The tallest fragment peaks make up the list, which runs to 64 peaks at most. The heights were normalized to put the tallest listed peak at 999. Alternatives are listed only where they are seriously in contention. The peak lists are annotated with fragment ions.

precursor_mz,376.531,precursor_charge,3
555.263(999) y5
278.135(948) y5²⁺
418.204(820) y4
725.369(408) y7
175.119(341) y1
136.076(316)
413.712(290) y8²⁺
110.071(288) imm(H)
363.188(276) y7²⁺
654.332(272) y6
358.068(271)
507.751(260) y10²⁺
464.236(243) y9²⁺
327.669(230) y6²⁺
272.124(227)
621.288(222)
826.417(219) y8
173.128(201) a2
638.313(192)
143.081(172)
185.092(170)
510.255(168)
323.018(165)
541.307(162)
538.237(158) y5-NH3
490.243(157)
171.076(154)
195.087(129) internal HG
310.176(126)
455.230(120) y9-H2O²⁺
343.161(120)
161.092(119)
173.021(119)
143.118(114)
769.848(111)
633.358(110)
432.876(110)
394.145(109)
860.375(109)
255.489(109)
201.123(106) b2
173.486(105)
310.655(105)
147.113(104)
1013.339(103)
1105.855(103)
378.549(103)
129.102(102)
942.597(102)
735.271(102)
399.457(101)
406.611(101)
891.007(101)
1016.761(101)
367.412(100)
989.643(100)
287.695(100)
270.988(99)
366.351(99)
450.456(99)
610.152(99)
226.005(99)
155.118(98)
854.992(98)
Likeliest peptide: LSTTAVHGGER (0.99)
Mods: none
Calculated monoisotopic mass: 1126.5731 Da
Explained intensity: 51%
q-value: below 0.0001
Organism: Chlamydomonas reinhardtii
Measured neutral mass: 1126.571 Da

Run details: The analysed material came from Chlamydomonas reinhardtii. Sample details: material: soluble secretome of mating gametes; extract: SDS-PAGE gel slice, tryptic digest. The digesting enzyme was trypsin. Measured on Orbitrap Fusion.